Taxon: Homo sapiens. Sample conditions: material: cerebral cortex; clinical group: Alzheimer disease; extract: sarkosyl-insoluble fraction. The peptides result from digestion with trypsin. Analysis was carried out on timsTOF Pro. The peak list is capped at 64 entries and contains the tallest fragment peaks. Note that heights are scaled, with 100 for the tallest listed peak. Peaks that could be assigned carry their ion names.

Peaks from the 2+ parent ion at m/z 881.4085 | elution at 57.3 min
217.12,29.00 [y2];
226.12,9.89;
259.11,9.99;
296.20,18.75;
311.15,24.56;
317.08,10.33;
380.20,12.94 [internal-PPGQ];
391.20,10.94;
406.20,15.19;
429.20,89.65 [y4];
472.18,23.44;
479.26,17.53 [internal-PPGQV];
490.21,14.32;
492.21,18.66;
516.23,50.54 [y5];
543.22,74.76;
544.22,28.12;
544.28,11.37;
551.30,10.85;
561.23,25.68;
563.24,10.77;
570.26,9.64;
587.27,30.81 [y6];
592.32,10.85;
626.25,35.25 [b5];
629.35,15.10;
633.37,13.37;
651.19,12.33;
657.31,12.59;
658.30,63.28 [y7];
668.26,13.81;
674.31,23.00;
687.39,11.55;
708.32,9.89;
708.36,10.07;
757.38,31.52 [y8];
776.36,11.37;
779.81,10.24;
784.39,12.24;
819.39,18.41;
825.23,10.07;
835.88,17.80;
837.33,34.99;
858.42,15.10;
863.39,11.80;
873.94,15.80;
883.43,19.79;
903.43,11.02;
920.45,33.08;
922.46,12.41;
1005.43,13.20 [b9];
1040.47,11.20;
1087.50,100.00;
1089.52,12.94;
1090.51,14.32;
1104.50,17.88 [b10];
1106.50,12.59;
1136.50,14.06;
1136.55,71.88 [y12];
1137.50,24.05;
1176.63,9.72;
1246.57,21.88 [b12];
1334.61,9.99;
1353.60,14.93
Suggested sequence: YFEADPPGQVAASPDPT
How sure: 90%
Monoisotopic mass: 1760.7893 Da
Mass error: +7.4 ppm
Share of listed intensity explained: 35%
Bond coverage: 7 of 16
Source protein: 5-hydroxymethyl-dUMP N-hydrolase (DNPH1, O43598)
Protein's organism: Homo sapiens
Measured neutral mass: 1760.802 Da
Peptide ends: one end was not made by the enzyme